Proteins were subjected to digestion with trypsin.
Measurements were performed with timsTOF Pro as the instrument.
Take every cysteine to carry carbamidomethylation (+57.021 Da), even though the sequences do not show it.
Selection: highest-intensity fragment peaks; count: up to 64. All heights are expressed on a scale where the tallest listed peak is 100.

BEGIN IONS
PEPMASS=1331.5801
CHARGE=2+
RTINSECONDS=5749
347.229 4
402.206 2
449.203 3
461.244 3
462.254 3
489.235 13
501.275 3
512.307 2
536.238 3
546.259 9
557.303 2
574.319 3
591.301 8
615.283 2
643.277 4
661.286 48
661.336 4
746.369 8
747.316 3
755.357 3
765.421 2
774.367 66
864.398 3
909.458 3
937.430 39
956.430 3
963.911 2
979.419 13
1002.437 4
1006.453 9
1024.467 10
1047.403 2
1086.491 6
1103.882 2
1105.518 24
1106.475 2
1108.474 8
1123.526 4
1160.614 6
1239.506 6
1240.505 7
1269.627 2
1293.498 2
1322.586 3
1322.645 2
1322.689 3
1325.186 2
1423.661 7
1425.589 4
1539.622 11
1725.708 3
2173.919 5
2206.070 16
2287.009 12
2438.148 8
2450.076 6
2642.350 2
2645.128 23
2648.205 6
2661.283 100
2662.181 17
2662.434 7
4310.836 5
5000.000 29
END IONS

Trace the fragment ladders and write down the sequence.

Precursor m/z 1331.5801, charge 2+, neutral mass 2661.146 Da.

y series read C-terminus first; origin at water plus a proton (19.018):
y 347.229: +328.211 = an unresolved gap
y 462.254: +115.025 = D
y 591.301: +129.047 = E
y 864.398: +273.097 = tentatively C(+57.02) + L/I, or S + W, order unknown
y 979.419: +115.021 = D
y 1108.474: +129.055 = E
y 1239.506: +131.032 = M
y 1425.589: +186.083 = W
y 1539.622: +114.033 = N
y 1725.708: +186.086 = tentatively W, or S + V, order unknown
y 2173.919: +448.211 = an unresolved gap
y 2287.009: +113.090 = L/I
y 2450.076: +163.067 = Y
Step from the last y ion to MH+: 212.08 = tentatively D + P, order unknown

b series from the N-terminal end, starting value H+ (1.007):
b 489.235: +488.228 = an unresolved gap
b 546.259: +57.024 = G
b 661.286: +115.027 = D
b 774.367: +113.081 = L/I
b 937.430: +163.063 = Y
b 1024.467: +87.037 = S
b 1123.526: +99.059 = V
b 1423.661: +300.135 = tentatively H + Y, or N + W, order unknown

Combined: {212.08}YLGDLYSVNWMED{273.097}ED{328.211}. These steps give only the mass of each gap. Mass does not tell L from I, so L stands for either.

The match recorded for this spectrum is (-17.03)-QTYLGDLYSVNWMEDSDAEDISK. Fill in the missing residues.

The gap of 212.08 is (-17.03)-QT, calculated 212.080.
The gap of 273.097 is SDA, calculated 273.096.
The gap of 328.211 is ISK, calculated 328.211.
Its calculated mass is 2661.143 Da, and the precursor gives 2661.146.

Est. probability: 0.99
Peak identities:
ion	m/z
b7	774.367
b6	661.286
b8	937.430
b10-H2O	1105.518
y9	979.419
b4	489.235
y20	2287.009
y13	1539.622
b9	1024.467
b5	546.259
b9-H2O	1006.453
a7	746.369
y5	591.301
y10	1108.474
b12	1423.661
y11 M+1	1240.505
y11	1239.506
y21	2450.076
y19	2173.919
y3	347.229
y12	1425.589
b6-H2O	643.277
b10	1123.526
y4	462.254
y8	864.398
int YLGD	449.203
parent-H2O²⁺	1322.586
y15	1725.708